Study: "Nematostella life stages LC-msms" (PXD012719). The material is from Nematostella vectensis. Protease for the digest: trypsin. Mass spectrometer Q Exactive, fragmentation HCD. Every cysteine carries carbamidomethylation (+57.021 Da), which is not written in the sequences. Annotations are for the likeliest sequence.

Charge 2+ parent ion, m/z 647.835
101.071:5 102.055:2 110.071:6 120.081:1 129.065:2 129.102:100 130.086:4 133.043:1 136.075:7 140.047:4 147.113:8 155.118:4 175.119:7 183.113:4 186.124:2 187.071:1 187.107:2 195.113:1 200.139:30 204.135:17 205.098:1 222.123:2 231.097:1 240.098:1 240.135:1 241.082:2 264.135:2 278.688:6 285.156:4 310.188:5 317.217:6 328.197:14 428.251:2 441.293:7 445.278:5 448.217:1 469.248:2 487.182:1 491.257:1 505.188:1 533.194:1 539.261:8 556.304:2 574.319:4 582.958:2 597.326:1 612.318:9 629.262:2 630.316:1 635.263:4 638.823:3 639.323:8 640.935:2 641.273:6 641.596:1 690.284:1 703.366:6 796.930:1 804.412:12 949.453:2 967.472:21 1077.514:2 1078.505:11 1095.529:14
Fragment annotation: y1+ at 147.113, y2+ at 204.135, y3+ at 317.217, y4+ at 445.278, y5+ at 574.319, y6+ at 703.366, y7+ at 804.412, y8+ at 967.472, y9+ at 1095.529, y10++ at 612.318, b2+ at 200.139, b3+ at 328.197, b4+ at 491.257, y1-H2O+ at 129.102, y1-NH3+ at 130.086, y2-H2O+ at 186.124, y2-NH3+ at 187.107, y4-NH3+ at 428.251, y5-H2O+ at 556.304, y8-H2O+ at 949.453, y9-H2O+ at 1077.514, y9-NH3+ at 1078.505, y9-H2O++ at 539.261, b2-NH3+ at 183.113, b3-H2O+ at 310.188, prec-H2O++ at 638.823, prec-NH3++ at 639.323, int. TE at 231.097, imm Q at 101.071, imm E at 102.055, imm Y at 136.075
Possible identities:
1. AKQYTEEQLGK, probability 99%
Calculated monoisotopic mass: 1293.6565 Da | Share of listed intensity explained: 79% | Bonds covered: 10 of 10 | Organism: Nematostella vectensis | Measured neutral mass: 1293.655 Da